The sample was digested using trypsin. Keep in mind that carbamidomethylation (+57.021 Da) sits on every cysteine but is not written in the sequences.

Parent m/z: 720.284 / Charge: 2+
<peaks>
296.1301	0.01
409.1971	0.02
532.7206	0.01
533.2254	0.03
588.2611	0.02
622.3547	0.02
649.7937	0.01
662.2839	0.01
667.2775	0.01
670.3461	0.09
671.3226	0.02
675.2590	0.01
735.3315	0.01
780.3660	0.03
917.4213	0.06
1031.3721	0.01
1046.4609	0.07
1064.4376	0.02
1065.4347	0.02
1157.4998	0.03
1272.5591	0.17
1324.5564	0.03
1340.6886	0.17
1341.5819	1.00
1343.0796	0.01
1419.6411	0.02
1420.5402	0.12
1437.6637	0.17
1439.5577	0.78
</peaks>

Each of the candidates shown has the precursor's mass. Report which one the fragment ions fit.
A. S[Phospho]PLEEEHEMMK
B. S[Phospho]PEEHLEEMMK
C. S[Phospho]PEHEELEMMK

B

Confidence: 0.99
Peak assignments:
y3	409.1971
b9-H3PO4(2+)	532.7206
y9(2+)	588.2611
y5	667.2775
y6	780.3660
y7	917.4213
b8	1031.3721
y8	1046.4609
b9-H3PO4	1064.4376
b9-H3PO4+i	1065.4347
y9-H2O	1157.4998
y10	1272.5591
parent	1439.5577